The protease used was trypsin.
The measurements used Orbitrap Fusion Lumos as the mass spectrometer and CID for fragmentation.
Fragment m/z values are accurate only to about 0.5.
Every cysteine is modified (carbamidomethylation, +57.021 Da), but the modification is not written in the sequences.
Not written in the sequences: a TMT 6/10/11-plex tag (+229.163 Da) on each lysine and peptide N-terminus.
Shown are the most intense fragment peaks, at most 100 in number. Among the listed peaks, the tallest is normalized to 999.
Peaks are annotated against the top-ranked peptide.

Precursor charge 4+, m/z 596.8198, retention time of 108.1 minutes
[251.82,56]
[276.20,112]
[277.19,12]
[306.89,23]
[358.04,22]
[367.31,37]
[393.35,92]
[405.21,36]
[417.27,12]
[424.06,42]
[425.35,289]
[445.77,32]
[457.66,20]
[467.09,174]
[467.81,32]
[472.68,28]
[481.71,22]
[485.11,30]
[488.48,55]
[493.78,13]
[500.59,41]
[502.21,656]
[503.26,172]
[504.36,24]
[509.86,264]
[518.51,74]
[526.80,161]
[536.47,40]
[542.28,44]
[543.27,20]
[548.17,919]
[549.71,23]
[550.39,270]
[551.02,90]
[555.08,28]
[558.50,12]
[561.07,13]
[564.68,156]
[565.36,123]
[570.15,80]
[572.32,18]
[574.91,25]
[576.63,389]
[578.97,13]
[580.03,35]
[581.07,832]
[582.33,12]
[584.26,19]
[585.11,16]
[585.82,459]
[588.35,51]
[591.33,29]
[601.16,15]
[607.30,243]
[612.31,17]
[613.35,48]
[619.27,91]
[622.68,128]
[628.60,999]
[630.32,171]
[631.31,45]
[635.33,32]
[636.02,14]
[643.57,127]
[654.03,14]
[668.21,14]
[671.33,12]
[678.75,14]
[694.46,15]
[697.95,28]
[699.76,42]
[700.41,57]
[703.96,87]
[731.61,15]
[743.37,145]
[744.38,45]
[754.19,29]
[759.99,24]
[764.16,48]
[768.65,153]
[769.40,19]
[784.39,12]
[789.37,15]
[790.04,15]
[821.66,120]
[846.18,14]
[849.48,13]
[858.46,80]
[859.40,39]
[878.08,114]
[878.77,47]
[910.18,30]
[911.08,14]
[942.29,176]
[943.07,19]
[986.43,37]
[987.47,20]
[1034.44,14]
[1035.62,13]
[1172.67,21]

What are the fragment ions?
276.20 [y2 +TR], 405.21 [y3 +E], 502.21 [y4 +P], 251.82 [y4++], 630.32 [y5 +Q], 743.37 [y6 +L], 858.46 [y7 +D], 986.43 [y8 +Q], 1172.67 [y10 +GE], 643.57 [y11++ +L], 768.65 [y13++ +LH], 425.35 [b3++ +M[+15.9949]KD], 550.39 [b5++ +LH], 607.30 [b6++ +L], 467.09 [b8+++ +GE], 764.16 [b9++ +Q], 509.86 [b9+++], 821.66 [b10++ +D], 548.17 [b10+++], 878.08 [b11++ +L], 585.82 [b11+++], 942.29 [b12++ +Q], 628.60 [b12+++], 703.96 [b14+++ +PE], 613.35 [y5-NH3], 503.26 [y4 13C], 631.31 [y5 13C], 744.38 [y6 13C], 859.40 [y7 13C], 987.47 [y8 13C]

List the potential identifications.
M[+15.9949]KDLHLGEQDLQPETR
Match probability: 0.99

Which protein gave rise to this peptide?
Sulfotransferase 1C1 (Sult1c1, P50237), residues 6 to 21; number of other genes with the same peptide: 1.

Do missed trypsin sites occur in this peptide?
Count: 1. Location: after K2.

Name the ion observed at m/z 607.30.
m/z 607.30: b6++, the first 6 residues (MKDLHL), charge 2+.

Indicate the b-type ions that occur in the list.
b3, b5, b6, b8, b9, b10, b11, b12 and b14.